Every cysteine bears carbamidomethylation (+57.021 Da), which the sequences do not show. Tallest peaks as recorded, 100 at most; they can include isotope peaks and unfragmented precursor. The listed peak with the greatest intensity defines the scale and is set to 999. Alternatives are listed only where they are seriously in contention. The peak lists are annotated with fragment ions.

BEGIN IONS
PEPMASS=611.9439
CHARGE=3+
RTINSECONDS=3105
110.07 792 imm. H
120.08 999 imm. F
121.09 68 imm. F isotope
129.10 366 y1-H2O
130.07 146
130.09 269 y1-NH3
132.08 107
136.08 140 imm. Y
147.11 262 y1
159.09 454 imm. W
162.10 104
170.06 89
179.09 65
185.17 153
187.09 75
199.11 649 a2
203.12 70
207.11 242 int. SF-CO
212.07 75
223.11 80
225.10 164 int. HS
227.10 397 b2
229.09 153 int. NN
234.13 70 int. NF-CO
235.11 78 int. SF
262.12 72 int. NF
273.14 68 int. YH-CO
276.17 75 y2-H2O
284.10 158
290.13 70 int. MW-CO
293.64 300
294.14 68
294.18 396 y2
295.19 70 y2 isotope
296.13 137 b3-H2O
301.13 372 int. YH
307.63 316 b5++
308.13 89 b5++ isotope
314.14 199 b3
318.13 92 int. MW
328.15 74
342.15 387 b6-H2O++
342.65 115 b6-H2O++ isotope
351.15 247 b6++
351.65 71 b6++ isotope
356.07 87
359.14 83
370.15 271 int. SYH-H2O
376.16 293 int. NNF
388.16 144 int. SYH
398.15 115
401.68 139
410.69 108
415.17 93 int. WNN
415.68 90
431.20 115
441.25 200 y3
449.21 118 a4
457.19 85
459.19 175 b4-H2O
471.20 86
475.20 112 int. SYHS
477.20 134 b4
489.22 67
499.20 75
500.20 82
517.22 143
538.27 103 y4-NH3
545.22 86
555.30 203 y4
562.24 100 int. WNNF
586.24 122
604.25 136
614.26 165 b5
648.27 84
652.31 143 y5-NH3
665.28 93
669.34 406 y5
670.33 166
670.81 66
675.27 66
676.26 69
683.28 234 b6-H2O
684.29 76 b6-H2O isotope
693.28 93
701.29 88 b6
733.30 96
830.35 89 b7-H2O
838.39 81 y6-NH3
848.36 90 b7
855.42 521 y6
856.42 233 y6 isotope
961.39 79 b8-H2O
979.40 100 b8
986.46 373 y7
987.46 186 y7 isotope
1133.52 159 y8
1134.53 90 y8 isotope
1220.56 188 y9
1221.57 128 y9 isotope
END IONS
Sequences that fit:
- PESYHSFMWNNFFK (0.99)
Modifications: none
Backbone bonds with an ion: 12 of 13
From protein: Glucosamine-6-phosphate deaminase 1 (GNPDA1, P46926)
Position in protein: 82-95

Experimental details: Species: Homo sapiens. The method of fragmentation was HCD.